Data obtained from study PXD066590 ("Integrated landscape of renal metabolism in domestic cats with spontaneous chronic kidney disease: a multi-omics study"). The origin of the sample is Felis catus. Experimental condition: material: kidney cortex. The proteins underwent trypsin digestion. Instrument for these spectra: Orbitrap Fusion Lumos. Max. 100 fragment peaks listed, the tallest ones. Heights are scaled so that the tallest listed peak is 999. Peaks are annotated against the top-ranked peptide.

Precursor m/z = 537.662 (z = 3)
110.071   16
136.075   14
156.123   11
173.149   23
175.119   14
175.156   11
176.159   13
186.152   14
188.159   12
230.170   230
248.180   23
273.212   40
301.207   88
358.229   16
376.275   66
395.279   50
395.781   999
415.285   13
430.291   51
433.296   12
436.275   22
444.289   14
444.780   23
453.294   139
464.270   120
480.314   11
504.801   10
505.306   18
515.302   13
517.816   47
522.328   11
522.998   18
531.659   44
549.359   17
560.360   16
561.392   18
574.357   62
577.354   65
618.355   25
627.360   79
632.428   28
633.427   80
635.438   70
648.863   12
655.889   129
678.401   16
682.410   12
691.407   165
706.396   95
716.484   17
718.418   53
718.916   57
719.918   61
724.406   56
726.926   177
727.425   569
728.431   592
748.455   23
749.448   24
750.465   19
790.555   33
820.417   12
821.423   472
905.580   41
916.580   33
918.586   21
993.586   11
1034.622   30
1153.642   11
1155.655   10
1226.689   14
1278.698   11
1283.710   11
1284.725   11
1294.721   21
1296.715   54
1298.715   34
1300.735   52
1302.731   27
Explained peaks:
376.28: y1+ +K(tmt)
790.56: y3+ +GK(tmt)
395.78: y3++
905.58: y4+ +N(deam)
453.29: y4++
1034.62: y5+ +E
517.82: y5++
574.36: y6++ +I
655.89: y7++ +Y
301.21: b1+ +(tmt)-A
464.27: b2+ +Y
577.35: b3+ +I
706.40: b4+ +E
821.42: b5+ +N(deam)
618.36: b7++ +GK(tmt)
444.78: y4-NH3++
273.21: a1+
436.28: a2+
549.36: a3+
678.40: a4+
531.66: precursor-H2O+++
415.29: int. GK(tmt)
136.08: imm. Y
230.17: whole tag
Top hit: (tmt)-AYIEN(deam)GK(tmt)K(tmt) - high, 95%
Elemental formula: C65[13C]12H126N13[15N]3O20; Calculated monoisotopic mass: 1609.9648 Da; Explained intensity: 50%; Bonds covered: 6 of 7; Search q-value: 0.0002; Protein match: Xaa-Arg dipeptidase (PM20D2, A0ABI7XM68); Protein positions: 323-330; Neutral mass: 1609.964 Da